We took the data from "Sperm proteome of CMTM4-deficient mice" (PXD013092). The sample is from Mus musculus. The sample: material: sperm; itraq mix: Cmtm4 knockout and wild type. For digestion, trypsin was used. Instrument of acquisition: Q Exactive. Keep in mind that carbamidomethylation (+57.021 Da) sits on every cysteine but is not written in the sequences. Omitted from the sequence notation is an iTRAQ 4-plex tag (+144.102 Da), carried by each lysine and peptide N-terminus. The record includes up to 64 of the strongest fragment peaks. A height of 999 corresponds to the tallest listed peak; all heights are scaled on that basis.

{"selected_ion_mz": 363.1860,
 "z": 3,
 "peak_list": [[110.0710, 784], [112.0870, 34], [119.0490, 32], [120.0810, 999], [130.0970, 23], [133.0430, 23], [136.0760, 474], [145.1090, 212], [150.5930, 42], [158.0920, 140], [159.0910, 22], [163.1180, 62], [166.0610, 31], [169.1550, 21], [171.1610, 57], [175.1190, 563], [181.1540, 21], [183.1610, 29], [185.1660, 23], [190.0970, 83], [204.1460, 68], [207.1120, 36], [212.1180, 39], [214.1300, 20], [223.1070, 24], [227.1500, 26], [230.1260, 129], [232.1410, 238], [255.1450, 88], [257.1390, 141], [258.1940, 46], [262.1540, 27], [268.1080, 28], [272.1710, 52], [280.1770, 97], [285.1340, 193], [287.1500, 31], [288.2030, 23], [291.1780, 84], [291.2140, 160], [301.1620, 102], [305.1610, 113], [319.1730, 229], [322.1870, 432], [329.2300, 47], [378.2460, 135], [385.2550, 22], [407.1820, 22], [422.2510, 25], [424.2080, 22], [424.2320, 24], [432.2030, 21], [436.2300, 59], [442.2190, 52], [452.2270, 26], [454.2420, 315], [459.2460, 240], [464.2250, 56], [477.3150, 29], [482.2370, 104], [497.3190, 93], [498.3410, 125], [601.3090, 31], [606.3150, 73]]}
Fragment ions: 120.0810 = imm. F; 110.0710 = imm. H; 175.1190 = y1; 136.0760 = imm. Y; 322.1870 = y2; 454.2420 = a3; 459.2460 = y3; 232.1410 = b1; 319.1730 = b2; 145.1090 = whole tag; 285.1340 = internal FH; 257.1390 = internal FH-CO; 158.0920 = y1-NH3; 230.1260 = y3++; 305.1610 = y2-NH3; 482.2370 = b3; 301.1620 = b2-H2O; 291.1780 = a2; 606.3150 = y4; 204.1460 = a1; 464.2250 = b3-H2O; 442.2190 = y3-NH3; 112.0870 = imm. R-NH3; 432.2030 = internal FHF
Candidates:
1. SSYFHFR (confident, 99%)
Modifications: only the fixed ones; Formula: C49[13C]3H70N13[15N]O12; Calculated mass: 1086.5369 Da; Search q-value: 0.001; Termini: one end was not made by the enzyme; Residues whose order the peaks leave open: none